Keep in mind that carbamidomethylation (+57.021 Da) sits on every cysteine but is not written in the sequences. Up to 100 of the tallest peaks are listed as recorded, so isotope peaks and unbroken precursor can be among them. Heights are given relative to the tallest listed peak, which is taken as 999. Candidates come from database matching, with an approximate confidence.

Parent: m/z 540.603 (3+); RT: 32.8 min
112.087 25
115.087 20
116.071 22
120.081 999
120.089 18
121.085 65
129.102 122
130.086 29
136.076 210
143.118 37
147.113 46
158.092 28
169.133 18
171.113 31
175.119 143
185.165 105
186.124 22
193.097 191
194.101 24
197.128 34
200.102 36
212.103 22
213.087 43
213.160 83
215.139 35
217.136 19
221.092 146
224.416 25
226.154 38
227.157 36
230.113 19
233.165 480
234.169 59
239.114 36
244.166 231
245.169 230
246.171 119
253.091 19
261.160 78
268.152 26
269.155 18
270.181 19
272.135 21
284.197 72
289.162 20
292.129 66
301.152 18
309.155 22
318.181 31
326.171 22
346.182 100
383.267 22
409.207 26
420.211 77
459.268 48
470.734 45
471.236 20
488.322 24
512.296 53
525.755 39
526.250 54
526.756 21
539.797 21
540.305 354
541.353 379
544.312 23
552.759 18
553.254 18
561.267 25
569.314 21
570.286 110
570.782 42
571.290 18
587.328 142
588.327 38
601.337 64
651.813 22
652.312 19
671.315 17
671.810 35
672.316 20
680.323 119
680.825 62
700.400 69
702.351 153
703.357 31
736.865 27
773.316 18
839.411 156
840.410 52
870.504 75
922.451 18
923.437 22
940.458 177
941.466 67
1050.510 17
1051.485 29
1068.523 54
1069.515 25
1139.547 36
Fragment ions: y1 at 175.12, y2 at 289.16, y3 at 346.18, y4 at 459.27, y5 at 587.33, y6 at 702.35, y7 at 839.41, y7^2 at 420.21, y8 at 940.46, y8^2 at 470.73, y9 at 1068.52, y10 at 1139.55, y10^2 at 570.29, y11^2 at 651.81, y12^2 at 680.32, y13^2 at 736.87, b2 at 261.16, b3 at 318.18, y1-NH3 at 158.09, y2-NH3 at 272.14, y8-H2O at 922.45, y8-NH3 at 923.44, y9-H2O at 1050.51, y9-NH3 at 1051.49, y9-H2O^2 at 525.76, y9-NH3^2 at 526.25, y12-H2O^2 at 671.32, y12-NH3^2 at 671.81, a2 at 233.17, int LG-CO at 143.12, int LG at 171.11, int GY-CO at 193.10, int AQ at 200.10, int QT-H2O at 212.10, int GY at 221.09, int QT at 230.11, int TH at 239.11, int HD at 253.09, int GYA at 292.13, int AQT at 301.15, immonium R-NH3 at 112.09, immonium F at 120.08, immonium Y at 136.08, immonium F 13C at 121.09, int GY-CO 13C at 194.10, a2 13C at 234.17, y8^2 13C at 471.24, y9-NH3^2 13C at 526.76, y5 13C at 588.33, y11^2 13C at 652.31, y12-NH3^2 13C at 672.32, y12^2 13C at 680.83, y6 13C at 703.36, y7 13C at 840.41, y8 13C at 941.47
Ranked matches:
1) FLGYAQTHDQIGNR, 99%
Elemental formula: C71H106N22O22 | Backbone bonds with an ion: 13 of 13 | Neutral mass: 1618.787 Da | Stretches of unproven order: none

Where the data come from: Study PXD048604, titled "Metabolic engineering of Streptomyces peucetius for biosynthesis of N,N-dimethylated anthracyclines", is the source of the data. The sample was taken from Streptomyces peucetius subsp. caesius. Proteins were subjected to digestion with trypsin. The peptide ions were fragmented by HCD; the mass spectrometer was Q Exactive HF.